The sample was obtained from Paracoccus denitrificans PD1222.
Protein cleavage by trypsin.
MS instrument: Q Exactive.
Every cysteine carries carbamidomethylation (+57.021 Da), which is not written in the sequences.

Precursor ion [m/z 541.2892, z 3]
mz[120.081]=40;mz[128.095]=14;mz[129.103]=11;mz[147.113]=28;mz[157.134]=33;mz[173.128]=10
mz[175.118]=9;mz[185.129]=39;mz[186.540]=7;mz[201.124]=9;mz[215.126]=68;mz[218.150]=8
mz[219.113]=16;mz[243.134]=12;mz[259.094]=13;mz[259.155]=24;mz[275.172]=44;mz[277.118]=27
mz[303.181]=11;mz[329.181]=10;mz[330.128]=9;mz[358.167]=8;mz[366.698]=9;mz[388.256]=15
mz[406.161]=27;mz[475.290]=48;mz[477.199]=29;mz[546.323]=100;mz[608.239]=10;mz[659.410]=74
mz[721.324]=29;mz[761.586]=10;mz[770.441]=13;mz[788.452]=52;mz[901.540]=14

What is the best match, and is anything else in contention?
IAFEEMLELASLGAK
Probability correct: 99%

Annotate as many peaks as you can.
147.113 = y1 +K, 218.150 = y2 +A, 275.172 = y3 +G, 388.256 = y4 +L, 475.290 = y5 +S, 546.323 = y6 +A, 659.410 = y7 +L, 788.452 = y8 +E, 901.540 = y9 +L, 185.129 = b2 +IA, 721.324 = b6, 129.103 = y1-H2O, 201.124 = y2-NH3, 770.441 = y8-H2O, 157.134 = a2, 219.113 = internal-AF, 243.134 = internal-LE, 259.094 = internal-EE, 277.118 = internal-FE, 329.181 = internal-ASLG, 406.161 = internal-FEE, 477.199 = internal-AFEE, 120.081 = immonium F

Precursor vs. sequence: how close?
The error is +1.5 ppm relative to the theoretical m/z of 541.2884.

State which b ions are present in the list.
b2 and b6.